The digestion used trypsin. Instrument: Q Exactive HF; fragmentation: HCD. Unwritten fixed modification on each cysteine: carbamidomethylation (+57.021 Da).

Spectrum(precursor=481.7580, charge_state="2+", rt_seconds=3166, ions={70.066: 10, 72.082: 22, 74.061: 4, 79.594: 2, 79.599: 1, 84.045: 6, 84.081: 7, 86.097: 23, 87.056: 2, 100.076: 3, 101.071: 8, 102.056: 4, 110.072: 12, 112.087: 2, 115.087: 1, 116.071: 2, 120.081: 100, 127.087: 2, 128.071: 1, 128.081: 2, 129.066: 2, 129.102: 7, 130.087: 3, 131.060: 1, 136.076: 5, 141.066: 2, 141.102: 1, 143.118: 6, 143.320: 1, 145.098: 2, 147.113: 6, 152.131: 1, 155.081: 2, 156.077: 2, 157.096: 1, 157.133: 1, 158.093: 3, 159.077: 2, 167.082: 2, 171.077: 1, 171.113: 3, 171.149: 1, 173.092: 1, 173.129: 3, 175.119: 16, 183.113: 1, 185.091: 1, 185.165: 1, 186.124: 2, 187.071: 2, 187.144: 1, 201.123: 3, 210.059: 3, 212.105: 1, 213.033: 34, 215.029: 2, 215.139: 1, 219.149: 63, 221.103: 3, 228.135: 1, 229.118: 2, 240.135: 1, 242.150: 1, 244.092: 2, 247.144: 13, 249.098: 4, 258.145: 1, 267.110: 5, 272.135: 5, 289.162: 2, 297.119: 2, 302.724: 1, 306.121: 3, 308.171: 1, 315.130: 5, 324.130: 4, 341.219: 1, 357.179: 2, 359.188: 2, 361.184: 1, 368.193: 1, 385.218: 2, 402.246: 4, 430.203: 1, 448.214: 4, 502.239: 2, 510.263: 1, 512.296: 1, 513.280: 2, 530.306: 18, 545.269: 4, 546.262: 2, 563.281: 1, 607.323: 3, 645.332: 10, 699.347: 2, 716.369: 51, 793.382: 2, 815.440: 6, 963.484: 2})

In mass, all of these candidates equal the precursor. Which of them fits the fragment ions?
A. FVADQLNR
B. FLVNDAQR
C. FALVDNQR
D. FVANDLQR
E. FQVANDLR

A = FVADQLNR. Ion matches (b and y): 8 for A, 2 for B, 2 for C, 5 for D and 2 for E.

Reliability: near certain
Peak annotations: [(72.08, "V immonium"), (84.05, "Q-NH3 immonium"), (86.10, "L/I immonium"), (87.06, "N immonium"), (101.07, "Q immonium"), (112.09, "R-NH3 immonium"), (120.08, "F immonium"), (143.12, "internal VA-CO"), (158.09, "y1-NH3"), (159.08, "internal AD-CO"), (171.11, "internal VA"), (175.12, "y1"), (187.07, "internal AD"), (219.15, "a2"), (228.14, "internal LN"), (242.15, "internal QL"), (244.09, "internal DQ"), (247.14, "b2"), (272.14, "y2-NH3"), (289.16, "y2"), (315.13, "internal ADQ"), (357.18, "internal DQL"), (385.22, "y3-NH3"), (402.25, "y3"), (512.30, "y4-H2O"), (513.28, "y4-NH3"), (530.31, "y4"), (645.33, "y5"), (699.35, "y6-NH3"), (716.37, "y6"), (815.44, "y7")]